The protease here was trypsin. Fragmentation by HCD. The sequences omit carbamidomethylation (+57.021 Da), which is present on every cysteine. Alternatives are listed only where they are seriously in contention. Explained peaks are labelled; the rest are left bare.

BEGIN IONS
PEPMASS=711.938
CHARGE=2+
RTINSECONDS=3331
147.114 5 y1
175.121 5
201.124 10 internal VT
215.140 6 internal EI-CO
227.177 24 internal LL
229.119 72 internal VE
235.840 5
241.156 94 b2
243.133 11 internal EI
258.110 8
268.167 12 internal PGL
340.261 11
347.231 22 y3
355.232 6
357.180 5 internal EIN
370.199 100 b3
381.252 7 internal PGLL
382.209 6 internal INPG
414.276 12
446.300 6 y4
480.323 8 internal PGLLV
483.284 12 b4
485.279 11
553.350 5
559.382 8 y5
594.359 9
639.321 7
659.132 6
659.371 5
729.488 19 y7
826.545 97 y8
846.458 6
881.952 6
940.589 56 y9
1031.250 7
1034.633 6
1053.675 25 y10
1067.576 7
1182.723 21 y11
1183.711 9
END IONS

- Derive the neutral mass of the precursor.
  The expression (m/z − 1.00728) × 2 evaluates to 1421.861 Da.

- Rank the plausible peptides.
  (ac)-VVEINPGLLVTVK
Probability: 0.99
Next best: none in contention

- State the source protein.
  Peroxisomal sarcosine oxidase (PIPOX, Q9P0Z9), residues 175 to 187.

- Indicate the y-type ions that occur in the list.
  y1, y3, y4, y5, y7, y8, y9, y10 and y11.